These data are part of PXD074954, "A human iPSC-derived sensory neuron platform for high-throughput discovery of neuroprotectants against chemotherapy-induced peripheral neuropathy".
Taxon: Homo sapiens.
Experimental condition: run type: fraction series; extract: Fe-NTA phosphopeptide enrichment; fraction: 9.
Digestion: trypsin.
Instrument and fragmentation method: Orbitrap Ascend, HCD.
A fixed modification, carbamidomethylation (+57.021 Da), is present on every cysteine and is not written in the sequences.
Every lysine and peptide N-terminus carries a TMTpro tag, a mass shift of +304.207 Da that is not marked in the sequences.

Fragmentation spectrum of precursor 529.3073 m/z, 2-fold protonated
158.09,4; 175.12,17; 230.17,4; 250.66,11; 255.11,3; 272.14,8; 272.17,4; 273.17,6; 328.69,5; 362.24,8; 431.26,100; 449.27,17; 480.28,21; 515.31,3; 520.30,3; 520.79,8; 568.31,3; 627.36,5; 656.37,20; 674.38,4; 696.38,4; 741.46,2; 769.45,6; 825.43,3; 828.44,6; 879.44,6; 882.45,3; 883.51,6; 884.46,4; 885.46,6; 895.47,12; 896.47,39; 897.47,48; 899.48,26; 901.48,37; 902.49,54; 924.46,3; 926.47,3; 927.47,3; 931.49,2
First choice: GS[Dehydrated]PQINR [very likely]
Theoretical neutral mass: 1056.6001 Da
Precursor error: -0.0 ppm
Backbone bonds with an ion: 5 of 6
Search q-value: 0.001
Protein: Transmembrane and coiled-coil domains protein 1 (TMCC1, O94876)
Species: Homo sapiens
Precursor neutral mass: 1056.600 Da
Fragment matches:
158.09,4 (y1-NH3); 175.12,17 (y1); 230.17,4 (unknown); 250.66,11 (unknown); 255.11,3 (unknown); 272.14,8 (y2-NH3); 272.17,4 (unknown); 273.17,6 (unknown); 328.69,5 (unknown); 362.24,8 (b1); 431.26,100 (b2); 449.27,17 (unknown); 480.28,21 (unknown); 515.31,3 (unknown); 520.30,3 (parent-H2O^2); 520.79,8 (parent-NH3^2); 568.31,3 (unknown); 627.36,5 (y5); 656.37,20 (b4); 674.38,4 (unknown); 696.38,4 (y6); 741.46,2 (a5); 769.45,6 (b5); 825.43,3 (unknown); 828.44,6 (unknown); 879.44,6 (unknown); 882.45,3 (unknown); 883.51,6 (unknown); 884.46,4 (unknown); 885.46,6 (unknown); 895.47,12 (unknown); 896.47,39 (unknown); 897.47,48 (unknown); 899.48,26 (unknown); 901.48,37 (unknown); 902.49,54 (unknown); 924.46,3 (unknown); 926.47,3 (unknown); 927.47,3 (unknown); 931.49,2 (unknown)